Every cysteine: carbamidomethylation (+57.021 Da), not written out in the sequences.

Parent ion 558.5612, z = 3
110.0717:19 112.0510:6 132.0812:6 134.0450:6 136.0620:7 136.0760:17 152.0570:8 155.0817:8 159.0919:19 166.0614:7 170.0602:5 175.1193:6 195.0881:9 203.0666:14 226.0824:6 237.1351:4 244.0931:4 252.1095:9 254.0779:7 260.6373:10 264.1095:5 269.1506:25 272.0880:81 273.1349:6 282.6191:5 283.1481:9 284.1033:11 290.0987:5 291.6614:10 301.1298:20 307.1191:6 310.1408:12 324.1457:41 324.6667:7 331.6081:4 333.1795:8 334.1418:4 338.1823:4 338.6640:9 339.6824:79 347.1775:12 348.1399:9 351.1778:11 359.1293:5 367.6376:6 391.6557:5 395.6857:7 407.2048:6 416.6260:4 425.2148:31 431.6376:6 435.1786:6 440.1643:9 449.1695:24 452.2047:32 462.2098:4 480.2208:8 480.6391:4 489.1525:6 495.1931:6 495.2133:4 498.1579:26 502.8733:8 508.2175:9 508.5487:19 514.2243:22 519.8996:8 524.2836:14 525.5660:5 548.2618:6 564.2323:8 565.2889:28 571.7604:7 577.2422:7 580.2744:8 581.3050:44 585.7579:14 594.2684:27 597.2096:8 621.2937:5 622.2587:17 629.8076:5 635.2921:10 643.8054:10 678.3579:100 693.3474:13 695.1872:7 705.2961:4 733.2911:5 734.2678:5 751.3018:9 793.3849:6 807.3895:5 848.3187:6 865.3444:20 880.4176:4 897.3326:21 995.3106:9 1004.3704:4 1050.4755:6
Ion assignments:
110.07,Imm-H
134.05,y1
159.09,Imm-W
203.07,y2-98
283.15,b4^2+
290.10,y3-98
324.15,b2
338.66,b5-17^2+
347.18,b5^2+
351.18,int(NHV)
395.69,b6-17^2+
435.18,b3-17
452.20,b3
480.22,int(ENHV)
495.19,int(NENH)
548.26,b4-17
565.29,b4
585.76,b9-17^2+
594.27,b9^2+
635.29,b10-17^2+
643.81,b10^2+
693.35,b5
807.39,b6
1050.48,b8
Best candidate: WHQLQNENHVSS[Phospho]D
Confidence in the match: likely, 65%
Competing matches: WHQLQNENHVS[Phospho]SD (long shot, 30%)
Localization is not certain.
From protein: Rabphilin-3A (RPH3A, Q9Y2J0)
Residues: 682-694
Measured neutral mass: 1672.662 Da
Likely co-fragmented peptide: YHGHS[Phospho]MSDPGVSYR, charge 3, m/z 558.22; its peaks: y1 175.12, b2 301.13, y2 338.18, y3 425.21, b4 495.21, y4 524.28, y5 581.31, y6 678.36, y7 793.38, y8 880.42, b8 995.31

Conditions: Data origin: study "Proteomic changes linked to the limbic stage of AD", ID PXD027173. Sampled organism(s): Homo sapiens. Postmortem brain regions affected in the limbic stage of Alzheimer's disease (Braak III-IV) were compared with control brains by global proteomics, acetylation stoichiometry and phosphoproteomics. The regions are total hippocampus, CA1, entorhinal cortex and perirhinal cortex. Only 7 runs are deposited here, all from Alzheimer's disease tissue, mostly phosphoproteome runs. Sample conditions: material: brain tissue, entorhinal cortex; clinical group: Alzheimer's disease (Braak stage III-IV); extract: Fe(III)-IMAC phosphopeptide enrichment. The peptides result from digestion with trypsin. Run on Q Exactive HF, fragmented with HCD.